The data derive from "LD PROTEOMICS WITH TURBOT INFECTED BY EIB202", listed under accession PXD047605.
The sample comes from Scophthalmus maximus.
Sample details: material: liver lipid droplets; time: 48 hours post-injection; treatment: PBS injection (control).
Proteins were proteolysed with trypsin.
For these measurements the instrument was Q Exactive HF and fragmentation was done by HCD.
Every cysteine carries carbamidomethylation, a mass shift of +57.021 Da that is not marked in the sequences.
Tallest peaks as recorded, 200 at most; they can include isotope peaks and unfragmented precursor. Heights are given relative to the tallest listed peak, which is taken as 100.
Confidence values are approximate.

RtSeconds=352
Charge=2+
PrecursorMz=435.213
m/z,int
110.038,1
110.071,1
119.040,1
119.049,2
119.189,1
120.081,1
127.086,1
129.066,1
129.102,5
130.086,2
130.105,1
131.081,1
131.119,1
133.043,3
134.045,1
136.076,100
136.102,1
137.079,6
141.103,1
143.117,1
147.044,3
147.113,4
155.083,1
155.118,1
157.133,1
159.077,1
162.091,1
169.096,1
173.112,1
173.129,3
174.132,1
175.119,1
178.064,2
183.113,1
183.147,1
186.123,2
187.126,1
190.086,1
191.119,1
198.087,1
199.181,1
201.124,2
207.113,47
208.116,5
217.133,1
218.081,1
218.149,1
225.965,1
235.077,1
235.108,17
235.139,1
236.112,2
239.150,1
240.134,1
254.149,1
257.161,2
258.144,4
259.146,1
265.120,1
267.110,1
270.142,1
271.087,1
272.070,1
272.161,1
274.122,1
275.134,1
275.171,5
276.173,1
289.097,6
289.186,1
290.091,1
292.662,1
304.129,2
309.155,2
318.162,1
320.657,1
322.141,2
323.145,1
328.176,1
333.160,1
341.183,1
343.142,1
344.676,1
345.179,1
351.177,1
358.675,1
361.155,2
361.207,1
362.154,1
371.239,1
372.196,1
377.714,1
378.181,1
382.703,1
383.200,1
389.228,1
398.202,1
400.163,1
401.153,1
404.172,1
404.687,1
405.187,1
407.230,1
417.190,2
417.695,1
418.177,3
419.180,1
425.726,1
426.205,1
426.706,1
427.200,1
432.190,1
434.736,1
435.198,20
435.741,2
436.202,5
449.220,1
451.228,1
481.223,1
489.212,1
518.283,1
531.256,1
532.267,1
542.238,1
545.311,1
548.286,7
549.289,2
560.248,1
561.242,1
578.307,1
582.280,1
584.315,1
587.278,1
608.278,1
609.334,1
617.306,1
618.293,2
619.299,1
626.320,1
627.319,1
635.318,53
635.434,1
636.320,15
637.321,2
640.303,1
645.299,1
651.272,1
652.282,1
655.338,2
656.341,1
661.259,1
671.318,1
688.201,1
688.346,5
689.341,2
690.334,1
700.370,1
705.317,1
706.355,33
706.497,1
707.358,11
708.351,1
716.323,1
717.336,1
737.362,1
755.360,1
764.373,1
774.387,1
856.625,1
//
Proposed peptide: YASICQK
Reliability: confident
Could also be: none found
Calculated monoisotopic mass: 868.4113 Da
Intensity explained: 79%
Bonds covered: 5 of 6
Observed mass: 868.411 Da
Assigned peaks: 129.102 y1-H2O; 130.086 y1-NH3; 130.105 y1-H2O 13C; 131.081 internal AS-CO; 133.043 imm C(cam); 134.045 imm C(cam) 13C; 136.076 imm Y; 137.079 imm Y 13C; 147.113 y1; 159.077 internal AS; 173.129 internal SI-CO; 174.132 internal SI-CO 13C; 183.113 internal SI-H2O; 201.124 internal SI; 207.113 a2; 208.116 a2 13C; 235.108 b2; 236.112 b2 13C; 254.149 internal ASI-H2O; 257.161 y2-H2O; 258.144 y2-NH3; 259.146 y2-NH3 13C; 272.161 internal ASI; 274.122 internal IC; 275.171 y2; 276.173 y2 13C; 289.097 internal CQ; 304.129 b3-H2O; 309.155 y5-H2O(2+); 318.162 y5(2+); 322.141 b3; 323.145 b3 13C; 343.142 internal SIC-H2O; 344.676 y6-H2O(2+); 345.179 y6-H2O(2+) 13C; 361.155 internal SIC; 362.154 internal SIC 13C; 417.190 y3-H2O; 418.177 y3-NH3; 419.180 y3-NH3 13C; 426.205 precursor-H2O(2+); 426.706 precursor-H2O(2+) 13C; 432.190 internal ASIC; 489.212 internal SICQ; 531.256 y4-NH3; 548.286 y4; 549.289 y4 13C; 617.306 y5-H2O; 618.293 y5-NH3; 619.299 y5-NH3 13C; 635.318 y5; 636.320 y5 13C; 637.321 y5 13C2; 688.346 y6-H2O; 706.355 y6; 707.358 y6 13C